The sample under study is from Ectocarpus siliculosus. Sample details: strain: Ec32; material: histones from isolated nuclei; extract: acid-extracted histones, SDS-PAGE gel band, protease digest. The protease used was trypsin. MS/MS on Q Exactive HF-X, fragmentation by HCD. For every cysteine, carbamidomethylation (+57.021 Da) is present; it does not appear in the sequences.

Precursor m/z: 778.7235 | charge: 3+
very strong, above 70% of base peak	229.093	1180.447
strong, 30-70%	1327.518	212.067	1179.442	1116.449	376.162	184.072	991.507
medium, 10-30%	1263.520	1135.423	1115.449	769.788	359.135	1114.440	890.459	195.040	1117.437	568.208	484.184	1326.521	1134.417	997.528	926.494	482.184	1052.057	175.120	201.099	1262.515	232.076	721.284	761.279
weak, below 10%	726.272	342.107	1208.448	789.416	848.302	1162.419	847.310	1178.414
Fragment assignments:
b2	232.08
y7	789.42
y8	890.46
b9	926.49
y9	991.51
b10	997.53
y20++	1052.06
Top hit: ACGVSRPVVACSVTTNEASQLK (probable, 90%)
PTMs: only the fixed ones
Monoisotopic mass: 2333.1468 Da
Precursor error: +0.8 ppm
Matched intensity: 12%
Bond coverage: 6 of 21
Taxon: Ectocarpus siliculosus
Measured neutral mass: 2333.149 Da